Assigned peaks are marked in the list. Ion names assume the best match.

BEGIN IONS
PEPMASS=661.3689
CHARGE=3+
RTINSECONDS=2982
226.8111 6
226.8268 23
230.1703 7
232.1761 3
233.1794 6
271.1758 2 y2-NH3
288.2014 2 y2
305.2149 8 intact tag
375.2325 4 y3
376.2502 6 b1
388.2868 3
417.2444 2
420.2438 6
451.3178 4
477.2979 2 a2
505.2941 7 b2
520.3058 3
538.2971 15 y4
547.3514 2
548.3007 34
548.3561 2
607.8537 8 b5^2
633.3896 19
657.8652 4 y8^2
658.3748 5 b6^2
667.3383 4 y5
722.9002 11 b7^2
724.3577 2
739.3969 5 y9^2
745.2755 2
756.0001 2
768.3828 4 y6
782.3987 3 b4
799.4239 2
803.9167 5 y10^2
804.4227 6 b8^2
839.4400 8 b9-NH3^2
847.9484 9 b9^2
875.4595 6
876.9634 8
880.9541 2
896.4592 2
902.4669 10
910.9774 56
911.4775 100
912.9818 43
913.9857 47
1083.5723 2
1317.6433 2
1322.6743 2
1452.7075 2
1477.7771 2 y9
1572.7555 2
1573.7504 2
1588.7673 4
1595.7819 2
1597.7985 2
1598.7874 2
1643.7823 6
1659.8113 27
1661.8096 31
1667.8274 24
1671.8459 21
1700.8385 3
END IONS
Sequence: [TMTpro]-AEYNK[TMTpro]TEYSLR (99%)
Monoisotopic mass: 1981.0766 Da | Mass error: +4.2 ppm | Protein: Acriflavin resistance protein (acrF, Q6MPG6) | Residues: 219-229 | Observed mass: 1981.085 Da | Order not fixed by the main ion series: L10-R11

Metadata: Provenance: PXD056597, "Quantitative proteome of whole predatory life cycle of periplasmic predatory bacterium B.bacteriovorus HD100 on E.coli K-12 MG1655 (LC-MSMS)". Biological source: Bdellovibrio bacteriovorus HD100. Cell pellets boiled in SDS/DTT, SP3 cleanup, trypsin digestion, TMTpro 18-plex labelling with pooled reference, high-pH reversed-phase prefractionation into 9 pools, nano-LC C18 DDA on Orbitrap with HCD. Proteins were proteolysed with trypsin. What were the spectra measured on? Orbitrap Fusion Lumos.